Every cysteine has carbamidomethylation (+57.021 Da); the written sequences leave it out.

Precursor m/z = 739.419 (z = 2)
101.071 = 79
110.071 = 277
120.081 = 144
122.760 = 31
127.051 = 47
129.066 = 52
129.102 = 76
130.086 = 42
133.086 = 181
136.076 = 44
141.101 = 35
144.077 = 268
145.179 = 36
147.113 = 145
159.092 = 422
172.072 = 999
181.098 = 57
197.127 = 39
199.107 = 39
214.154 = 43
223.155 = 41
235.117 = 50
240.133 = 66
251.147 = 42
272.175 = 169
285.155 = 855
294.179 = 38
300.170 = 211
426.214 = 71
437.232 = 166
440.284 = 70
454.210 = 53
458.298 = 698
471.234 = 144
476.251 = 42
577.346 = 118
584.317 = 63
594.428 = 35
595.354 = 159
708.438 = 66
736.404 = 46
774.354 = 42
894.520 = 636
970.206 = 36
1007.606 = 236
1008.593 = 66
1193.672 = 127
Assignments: 101.071 imm(Q), 110.071 imm(H), 129.102 y1-H2O, 130.086 y1-NH3, 144.077 a1, 147.113 y1, 159.092 imm(W), 172.072 b1, 181.098 PT-H2O internal, 199.107 PT internal, 235.117 HP internal, 272.175 LW-CO internal, 285.155 b2, 300.170 LW internal, 437.232 WLH internal, 440.284 y4-H2O, 454.210 b3-NH3, 458.298 y4, 471.234 b3, 577.346 y5-H2O, 584.317 b4, 595.354 y5, 708.438 y6, 894.520 y7, 1007.606 y8, 1193.672 y9
Call: [Carbamyl]-QLWIWLHPTLK (prob. 90%)
Mods: carbamylation on the N-terminus
Molecular formula: C73H108N18O15
Monoisotopic mass: 1476.8242 Da
Backbone bonds with an ion: 8 of 10
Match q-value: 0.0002
Protein: Ribonucleases P/MRP protein subunit POP1 (POP1, Q99575)
Species: Homo sapiens
Neutral mass: 1476.823 Da
Order not shown by the fragments: P8-L10

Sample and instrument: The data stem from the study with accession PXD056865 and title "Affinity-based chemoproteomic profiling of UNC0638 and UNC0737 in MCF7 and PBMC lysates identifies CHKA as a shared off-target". The sample was obtained from Homo sapiens. The digesting enzyme was trypsin. Acquisition was done on Q Exactive. Fragment peaks have been charge-reduced to 1+ wherever their charge could be determined.